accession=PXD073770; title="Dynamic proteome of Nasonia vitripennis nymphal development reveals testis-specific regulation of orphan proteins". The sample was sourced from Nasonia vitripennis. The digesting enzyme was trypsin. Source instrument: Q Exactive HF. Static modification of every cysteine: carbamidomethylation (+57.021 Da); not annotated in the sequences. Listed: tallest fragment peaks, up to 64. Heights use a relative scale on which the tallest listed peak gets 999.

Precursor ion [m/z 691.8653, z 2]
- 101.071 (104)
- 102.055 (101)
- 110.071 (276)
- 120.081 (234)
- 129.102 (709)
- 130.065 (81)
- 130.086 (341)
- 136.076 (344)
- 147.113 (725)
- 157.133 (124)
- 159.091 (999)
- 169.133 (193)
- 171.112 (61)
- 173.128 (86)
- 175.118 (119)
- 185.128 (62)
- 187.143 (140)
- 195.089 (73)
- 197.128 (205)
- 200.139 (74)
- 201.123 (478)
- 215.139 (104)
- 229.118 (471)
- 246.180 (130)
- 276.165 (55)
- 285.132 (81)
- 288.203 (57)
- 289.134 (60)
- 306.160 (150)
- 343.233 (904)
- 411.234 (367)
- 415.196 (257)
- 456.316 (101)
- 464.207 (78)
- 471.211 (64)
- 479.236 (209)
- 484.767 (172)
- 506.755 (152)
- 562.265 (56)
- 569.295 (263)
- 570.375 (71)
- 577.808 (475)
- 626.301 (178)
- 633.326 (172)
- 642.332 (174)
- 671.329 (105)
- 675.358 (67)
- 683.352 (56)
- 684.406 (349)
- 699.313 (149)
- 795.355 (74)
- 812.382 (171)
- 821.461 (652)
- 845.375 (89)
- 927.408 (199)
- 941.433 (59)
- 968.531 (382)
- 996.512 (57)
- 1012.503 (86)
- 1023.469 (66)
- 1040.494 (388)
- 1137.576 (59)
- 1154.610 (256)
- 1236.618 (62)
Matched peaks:
* 147.113 = y1
* 246.180 = y2
* 343.233 = y3
* 456.316 = y4
* 684.406 = y6
* 821.461 = y7
* 411.234 = y7(2+)
* 968.531 = y8
* 484.767 = y8(2+)
* 1154.610 = y9
* 577.808 = y9(2+)
* 642.332 = y10(2+)
* 229.118 = b2
* 415.196 = b3
* 562.265 = b4
* 927.408 = b7
* 464.207 = b7(2+)
* 1040.494 = b8
* 1236.618 = b10
* 129.102 = y1-H2O
* 130.086 = y1-NH3
* 1137.576 = y9-NH3
* 569.295 = y9-NH3(2+)
* 633.326 = y10-H2O(2+)
* 795.355 = b6-H2O
* 1023.469 = b8-NH3
* 201.123 = a2
* 1012.503 = a8
* 683.352 = parent-NH3(2+)
* 169.133 = int. PV-CO
* 197.128 = int. PV
* 285.132 = int. FH
* 471.211 = int. WFH
* 479.236 = int. HNNL
* 102.055 = imm. E
* 110.071 = imm. H
* 120.081 = imm. F
* 159.091 = imm. W
Top candidate: VEWFHNNLPVK, 99%
Modified residues: none | Chemical formula: C66H95N17O16 | Mass error: +1.3 ppm | Share of listed intensity explained: 80% | Bond coverage: 9 of 10 | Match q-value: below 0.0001